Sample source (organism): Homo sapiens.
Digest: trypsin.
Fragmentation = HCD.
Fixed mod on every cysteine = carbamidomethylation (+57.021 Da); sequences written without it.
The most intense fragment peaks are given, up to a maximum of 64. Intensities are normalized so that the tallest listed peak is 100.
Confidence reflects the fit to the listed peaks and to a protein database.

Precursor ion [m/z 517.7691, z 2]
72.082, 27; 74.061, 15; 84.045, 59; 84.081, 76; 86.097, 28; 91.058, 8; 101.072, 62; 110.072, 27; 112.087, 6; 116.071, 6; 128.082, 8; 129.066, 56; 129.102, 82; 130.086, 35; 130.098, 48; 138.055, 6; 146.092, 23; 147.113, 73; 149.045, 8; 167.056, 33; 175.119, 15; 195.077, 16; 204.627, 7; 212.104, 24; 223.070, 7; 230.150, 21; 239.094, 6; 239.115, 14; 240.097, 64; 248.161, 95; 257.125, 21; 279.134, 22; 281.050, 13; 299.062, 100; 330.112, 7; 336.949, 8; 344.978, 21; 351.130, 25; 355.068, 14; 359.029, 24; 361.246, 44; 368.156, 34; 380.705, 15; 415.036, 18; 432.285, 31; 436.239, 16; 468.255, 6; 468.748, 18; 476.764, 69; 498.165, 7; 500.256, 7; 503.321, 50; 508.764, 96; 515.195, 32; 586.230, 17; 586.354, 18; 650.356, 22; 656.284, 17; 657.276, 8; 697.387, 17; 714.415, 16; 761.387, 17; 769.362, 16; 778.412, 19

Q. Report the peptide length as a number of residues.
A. It has 9 residues.

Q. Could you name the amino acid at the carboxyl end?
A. That is lysine (K).

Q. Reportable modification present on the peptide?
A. Yes, it has oxidation on M4.

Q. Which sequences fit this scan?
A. QQQM[+15.9949]AALTK - 99%

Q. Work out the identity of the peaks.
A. 147.113 = y1; 248.161 = y2; 361.246 = y3; 432.285 = y4; 503.321 = y5; 650.356 = y6; 778.412 = y7; 257.125 = b2; 129.102 = y1-18; 130.086 = y1-17; 230.150 = y2-18; 586.354 = y6-64; 714.415 = y7-64; 761.387 = y7-17; 380.705 = y7-18^2; 239.115 = b2-18; 240.097 = b2-17; 368.156 = b3-17; 515.195 = b4-17; 586.230 = b5-17; 656.284 = b6-18; 769.362 = b7-18; 101.072 = a1; 508.764 = precursor-18^2; 74.061 = imm(T); 84.045 = imm(Q-17); 84.081 = imm(K-17); 86.097 = imm(L/I)

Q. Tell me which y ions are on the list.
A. y1, y2, y3, y4, y5, y6 and y7.

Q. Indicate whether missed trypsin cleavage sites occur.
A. Missed cleavages: none.